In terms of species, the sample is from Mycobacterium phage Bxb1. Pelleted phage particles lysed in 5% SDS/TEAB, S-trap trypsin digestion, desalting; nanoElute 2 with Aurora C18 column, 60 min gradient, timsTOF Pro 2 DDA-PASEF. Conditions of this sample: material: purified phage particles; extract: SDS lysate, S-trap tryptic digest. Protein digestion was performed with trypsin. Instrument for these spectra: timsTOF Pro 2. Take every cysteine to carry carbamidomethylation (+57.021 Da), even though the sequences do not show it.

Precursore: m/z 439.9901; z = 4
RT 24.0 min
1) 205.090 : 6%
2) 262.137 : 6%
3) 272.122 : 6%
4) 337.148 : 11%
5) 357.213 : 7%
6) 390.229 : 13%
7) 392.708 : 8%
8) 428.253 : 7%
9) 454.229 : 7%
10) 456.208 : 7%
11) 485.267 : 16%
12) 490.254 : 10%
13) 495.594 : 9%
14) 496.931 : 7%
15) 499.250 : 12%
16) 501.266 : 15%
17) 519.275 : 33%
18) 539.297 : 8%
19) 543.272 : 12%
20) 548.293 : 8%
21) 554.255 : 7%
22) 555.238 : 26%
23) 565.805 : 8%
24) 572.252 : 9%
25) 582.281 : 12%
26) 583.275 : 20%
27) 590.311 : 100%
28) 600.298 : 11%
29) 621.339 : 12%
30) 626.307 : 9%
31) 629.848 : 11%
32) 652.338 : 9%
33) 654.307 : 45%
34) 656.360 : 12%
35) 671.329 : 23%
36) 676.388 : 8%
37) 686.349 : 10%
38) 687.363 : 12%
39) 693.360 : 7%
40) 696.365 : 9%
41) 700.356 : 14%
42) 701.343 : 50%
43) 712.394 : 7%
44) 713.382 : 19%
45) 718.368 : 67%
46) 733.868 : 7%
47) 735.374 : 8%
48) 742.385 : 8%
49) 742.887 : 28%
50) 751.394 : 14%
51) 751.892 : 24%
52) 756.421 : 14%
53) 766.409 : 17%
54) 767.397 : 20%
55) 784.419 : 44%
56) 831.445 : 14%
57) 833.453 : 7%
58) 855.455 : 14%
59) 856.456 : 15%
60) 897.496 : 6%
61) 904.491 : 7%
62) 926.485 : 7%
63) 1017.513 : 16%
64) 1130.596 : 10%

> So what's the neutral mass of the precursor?
1755.931 Da, where the mass equals 4 times (m/z − 1.00728).

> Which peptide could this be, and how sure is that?
AAIQDKIDALQAEKDK (very high)

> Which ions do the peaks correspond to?
262.137 = y2, 357.213 = internal DKI, 390.229 = y3, 485.267 = internal IQDK, 499.250 = b5, 501.266 = y13 3+, 519.275 = y4, 565.805 = y10 2+, 590.311 = y5, 621.339 = y11-NH3 2+, 629.848 = y11 2+, 687.363 = y12 2+, 700.356 = y6-H2O, 701.343 = y6-NH3, 718.368 = y6, 742.385 = y13-H2O 2+, 742.887 = y13-NH3 2+, 751.394 = y13 2+, 751.892 = y13 2+ M+1, 831.445 = y7, 855.455 = b8, 856.456 = b8 M+1, 926.485 = b9, 1017.513 = y9, 1130.596 = y10

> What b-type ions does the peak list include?
b5, b8 and b9.

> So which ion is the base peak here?
The peak at m/z 590.311 is y5: the last 5 residues (AEKDK), charge 1+.

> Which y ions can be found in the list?
y2, y3, y4, y5, y6, y7, y9, y10, y11, y12 and y13.

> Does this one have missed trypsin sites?
2 skipped, after K6 and K14.